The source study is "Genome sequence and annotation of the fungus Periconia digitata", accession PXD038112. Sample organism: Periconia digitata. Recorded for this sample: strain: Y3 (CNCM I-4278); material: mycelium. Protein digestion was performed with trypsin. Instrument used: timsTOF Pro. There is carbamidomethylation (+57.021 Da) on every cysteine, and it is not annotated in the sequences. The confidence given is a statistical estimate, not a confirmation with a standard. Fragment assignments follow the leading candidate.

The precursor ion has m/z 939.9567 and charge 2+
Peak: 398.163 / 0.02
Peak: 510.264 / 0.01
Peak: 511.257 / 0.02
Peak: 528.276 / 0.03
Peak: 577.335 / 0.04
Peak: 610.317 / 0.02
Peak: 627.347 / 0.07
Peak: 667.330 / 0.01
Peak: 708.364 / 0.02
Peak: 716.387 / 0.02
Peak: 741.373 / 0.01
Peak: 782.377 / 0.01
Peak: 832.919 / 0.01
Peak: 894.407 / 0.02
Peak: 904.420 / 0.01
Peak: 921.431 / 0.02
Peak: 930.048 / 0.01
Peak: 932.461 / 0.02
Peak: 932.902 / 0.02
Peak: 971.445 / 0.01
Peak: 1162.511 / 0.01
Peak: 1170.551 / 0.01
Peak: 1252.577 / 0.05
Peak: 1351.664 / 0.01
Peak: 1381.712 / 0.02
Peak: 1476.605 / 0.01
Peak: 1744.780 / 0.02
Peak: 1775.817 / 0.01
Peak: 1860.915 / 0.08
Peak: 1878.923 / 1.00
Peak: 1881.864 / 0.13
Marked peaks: 577.335 y5, 708.364 y6 +M, 1252.577 y12, 1351.664 y13 +V, 528.276 b6, 627.347 b7 +V, 398.163 b5-NH3, 510.264 b6-H2O, 511.257 b6-NH3, 610.317 b7-NH3, 667.330 b8-NH3, 1878.923 parent
Peptide: QSGAALVGGETAEMPGIYK, probability 0.60